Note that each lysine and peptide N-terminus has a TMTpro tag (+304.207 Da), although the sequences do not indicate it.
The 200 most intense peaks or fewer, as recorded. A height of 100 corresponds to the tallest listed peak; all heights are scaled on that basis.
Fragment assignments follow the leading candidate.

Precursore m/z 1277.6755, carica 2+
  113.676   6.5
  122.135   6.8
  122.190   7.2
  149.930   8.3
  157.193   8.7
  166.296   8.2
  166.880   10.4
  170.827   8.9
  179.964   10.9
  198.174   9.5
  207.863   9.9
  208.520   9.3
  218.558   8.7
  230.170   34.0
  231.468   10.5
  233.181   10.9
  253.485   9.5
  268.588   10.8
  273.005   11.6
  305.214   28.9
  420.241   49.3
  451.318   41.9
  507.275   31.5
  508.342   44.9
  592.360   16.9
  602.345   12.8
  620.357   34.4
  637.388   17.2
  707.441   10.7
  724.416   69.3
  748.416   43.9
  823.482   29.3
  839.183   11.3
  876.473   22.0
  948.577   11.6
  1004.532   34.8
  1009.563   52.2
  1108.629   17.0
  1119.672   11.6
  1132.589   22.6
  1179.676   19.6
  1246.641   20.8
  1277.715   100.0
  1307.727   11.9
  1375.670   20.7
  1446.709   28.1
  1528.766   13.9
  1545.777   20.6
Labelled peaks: 451.318 -> y1 +K, 508.342 -> y2 +G, 637.388 -> y3 +E, 724.416 -> y4 +S, 823.482 -> y5 +V, 1009.563 -> y6 +W, 1108.629 -> y7 +V, 1179.676 -> y8 +A, 420.241 -> b1 +D, 507.275 -> b2 +S, 620.357 -> b3 +I, 748.416 -> b4 +Q, 876.473 -> b5 +Q, 1004.532 -> b6 +Q, 1132.589 -> b7 +Q, 1246.641 -> b8 +N, 1375.670 -> b9 +E, 1446.709 -> b10 +A, 1545.777 -> b11 +V, 602.345 -> b3-H2O, 1528.766 -> b11-NH3, 592.360 -> a3, 305.214 -> whole tag
Top candidate: DSIQQQQNEAVWVSEGK, 0.99
Mods: only the fixed ones
Chemical formula: C98[13C]14H178N26[15N]4O37
Precursor mass error: +1.7 ppm
Intensity explained: 66%
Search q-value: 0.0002
Residues whose order the peaks leave open: none

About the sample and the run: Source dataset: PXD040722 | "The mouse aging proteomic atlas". The sample analysed here came from Mus musculus. Experimental condition: strain: C57BL/6J; genotype: wild type; mixed in run: ages 6, 15, 24 and 30 months. Protease used: trypsin. Instrument of acquisition: Orbitrap Fusion Lumos.